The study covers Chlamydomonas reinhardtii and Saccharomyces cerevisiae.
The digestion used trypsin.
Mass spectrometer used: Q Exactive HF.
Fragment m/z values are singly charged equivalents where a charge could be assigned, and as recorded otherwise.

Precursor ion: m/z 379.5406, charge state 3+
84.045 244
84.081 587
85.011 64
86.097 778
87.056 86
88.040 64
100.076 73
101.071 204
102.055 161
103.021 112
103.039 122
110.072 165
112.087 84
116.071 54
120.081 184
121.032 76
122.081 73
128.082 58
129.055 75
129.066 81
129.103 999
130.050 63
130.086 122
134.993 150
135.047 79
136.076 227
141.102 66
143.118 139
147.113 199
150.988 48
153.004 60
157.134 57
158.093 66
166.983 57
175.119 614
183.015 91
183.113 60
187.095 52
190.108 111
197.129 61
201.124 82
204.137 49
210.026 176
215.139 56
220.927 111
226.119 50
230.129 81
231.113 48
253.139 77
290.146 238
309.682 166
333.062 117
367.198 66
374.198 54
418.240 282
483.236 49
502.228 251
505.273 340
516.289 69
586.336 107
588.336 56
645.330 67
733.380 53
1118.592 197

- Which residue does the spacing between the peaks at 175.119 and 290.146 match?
  The two peaks differ by 115.027; this matches aspartate (D), residue mass 115.027.

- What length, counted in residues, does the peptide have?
  Length: 9 residues.

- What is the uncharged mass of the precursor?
  The m/z less the proton mass (1.00728), all multiplied by 3, is 1135.600 Da.

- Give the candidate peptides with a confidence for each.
  QFKDLSKDR (0.99)

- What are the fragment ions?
  84.045,imm. Q-NH3
84.081,imm. K-NH3
86.097,imm. L/I
88.040,imm. D
101.071,a1
112.087,imm. R-NH3
120.081,imm. F
158.093,y1-NH3
175.119,y1
253.139,y4(2+)
290.146,y2
309.682,y5(2+)
367.198,y6(2+)
418.240,y3
502.228,b4-NH3
505.273,y4
733.380,y6

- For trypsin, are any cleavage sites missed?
  The number of missed sites is 2: after K3 and K7.

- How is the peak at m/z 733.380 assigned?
  The m/z 733.380 peak is y6, meaning the last 6 residues (DLSKDR), charge 1+.